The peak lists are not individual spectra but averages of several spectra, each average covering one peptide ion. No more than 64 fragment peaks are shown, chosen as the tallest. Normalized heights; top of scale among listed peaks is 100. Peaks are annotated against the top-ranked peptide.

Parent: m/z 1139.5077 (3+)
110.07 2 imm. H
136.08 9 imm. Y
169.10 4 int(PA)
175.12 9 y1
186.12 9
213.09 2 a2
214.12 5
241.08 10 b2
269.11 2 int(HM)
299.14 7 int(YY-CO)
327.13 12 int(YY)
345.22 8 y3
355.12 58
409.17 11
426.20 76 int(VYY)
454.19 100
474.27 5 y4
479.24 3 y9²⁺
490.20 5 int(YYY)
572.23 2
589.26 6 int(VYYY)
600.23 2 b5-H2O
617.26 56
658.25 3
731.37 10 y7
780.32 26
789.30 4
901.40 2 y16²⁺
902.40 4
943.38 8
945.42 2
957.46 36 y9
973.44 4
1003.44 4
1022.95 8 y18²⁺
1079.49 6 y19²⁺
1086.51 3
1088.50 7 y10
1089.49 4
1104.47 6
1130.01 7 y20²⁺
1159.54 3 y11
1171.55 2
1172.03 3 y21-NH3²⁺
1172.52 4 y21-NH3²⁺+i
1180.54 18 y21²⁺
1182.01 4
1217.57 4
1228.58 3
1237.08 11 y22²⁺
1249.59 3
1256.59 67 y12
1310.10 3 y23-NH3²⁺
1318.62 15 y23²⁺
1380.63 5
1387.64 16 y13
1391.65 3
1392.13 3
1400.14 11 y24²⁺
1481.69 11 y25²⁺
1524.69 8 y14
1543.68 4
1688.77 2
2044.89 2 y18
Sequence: Q[Gln->pyro-Glu]EN[Deamidated]VYYYITTLNENYHMPAMPEGAEEGIR
Chance of being right: 99%
Next best: none
Modified residues: cyclisation to pyroglutamate on Q1 and deamidation on N3; Calculated mass: 3415.5013 Da; Share of listed intensity explained: 54%; Bond coverage: 20 of 28; Protein: Pyruvate dehydrogenase E1 component (aceE, P0AFG8); Residues: 683-711; Species: Escherichia coli; Order not shown by the fragments: Q1-E2, N3-V4, N12-E13, N14-Y15, P21-E22, G23-E25, G27-I28

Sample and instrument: The sample was taken from Escherichia coli. Acquired with HCD fragmentation.